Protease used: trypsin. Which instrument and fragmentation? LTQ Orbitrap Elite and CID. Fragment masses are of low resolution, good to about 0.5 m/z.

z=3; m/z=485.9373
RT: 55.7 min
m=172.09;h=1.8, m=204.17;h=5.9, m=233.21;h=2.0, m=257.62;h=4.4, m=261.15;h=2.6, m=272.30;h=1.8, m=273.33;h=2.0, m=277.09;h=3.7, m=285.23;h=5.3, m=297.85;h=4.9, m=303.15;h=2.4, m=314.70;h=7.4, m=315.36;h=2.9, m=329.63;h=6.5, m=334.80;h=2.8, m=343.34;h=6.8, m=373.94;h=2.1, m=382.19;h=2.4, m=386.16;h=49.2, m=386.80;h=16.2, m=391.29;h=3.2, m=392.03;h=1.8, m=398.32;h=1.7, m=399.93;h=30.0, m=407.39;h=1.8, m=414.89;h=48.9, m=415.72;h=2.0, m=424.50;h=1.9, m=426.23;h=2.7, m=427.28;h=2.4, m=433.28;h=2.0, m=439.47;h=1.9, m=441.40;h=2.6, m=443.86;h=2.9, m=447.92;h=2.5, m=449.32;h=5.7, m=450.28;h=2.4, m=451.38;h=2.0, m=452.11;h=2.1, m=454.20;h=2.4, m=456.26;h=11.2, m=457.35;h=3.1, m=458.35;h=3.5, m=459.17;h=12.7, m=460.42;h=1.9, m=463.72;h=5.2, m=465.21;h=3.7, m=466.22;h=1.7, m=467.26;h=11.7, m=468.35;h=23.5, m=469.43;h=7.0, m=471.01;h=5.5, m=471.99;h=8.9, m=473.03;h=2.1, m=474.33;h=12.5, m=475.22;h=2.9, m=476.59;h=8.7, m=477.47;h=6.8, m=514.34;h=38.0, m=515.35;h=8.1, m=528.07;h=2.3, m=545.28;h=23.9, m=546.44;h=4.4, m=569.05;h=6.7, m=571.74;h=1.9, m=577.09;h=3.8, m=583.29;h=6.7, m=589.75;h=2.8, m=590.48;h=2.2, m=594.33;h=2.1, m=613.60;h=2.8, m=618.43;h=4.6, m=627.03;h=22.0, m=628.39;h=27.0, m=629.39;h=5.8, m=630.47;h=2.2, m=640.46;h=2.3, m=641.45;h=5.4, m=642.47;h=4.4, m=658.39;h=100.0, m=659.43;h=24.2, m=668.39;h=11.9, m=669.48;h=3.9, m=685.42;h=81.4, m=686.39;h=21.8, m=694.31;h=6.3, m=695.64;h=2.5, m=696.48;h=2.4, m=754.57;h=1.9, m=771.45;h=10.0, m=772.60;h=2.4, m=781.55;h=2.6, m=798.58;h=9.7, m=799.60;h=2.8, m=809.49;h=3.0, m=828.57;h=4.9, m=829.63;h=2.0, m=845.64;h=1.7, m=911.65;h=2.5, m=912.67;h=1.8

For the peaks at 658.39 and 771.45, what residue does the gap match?
Taking the difference yields 113.06, in agreement with leucine or isoleucine (L/I), residue mass 113.08.

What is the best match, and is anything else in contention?
- M[Oxidation]INVALLGNPNVGK (near certain)

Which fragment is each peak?
204.17 = y2, 303.15 = y3, 514.34 = y5, 628.39 = y6, 685.42 = y7, 798.58 = y8, 399.93 = y8^2, 911.65 = y9, 261.15 = b2, 474.33 = b4, 545.28 = b5, 658.39 = b6, 771.45 = b7, 386.16 = b7^2, 828.57 = b8, 414.89 = b8^2, 471.99 = b9^2, 627.03 = b12^2, 285.23 = y3-H2O, 668.39 = y7-NH3, 456.26 = y9^2 or b4-H2O, 475.22 = b4 13C, 515.35 = y5 13C, 546.44 = b5 13C, 629.39 = y6 13C, 659.43 = b6 13C, 669.48 = y7-NH3 13C, 686.39 = y7 13C, 772.60 = b7 13C, 799.60 = y8 13C, 829.63 = b8 13C, 912.67 = y9 13C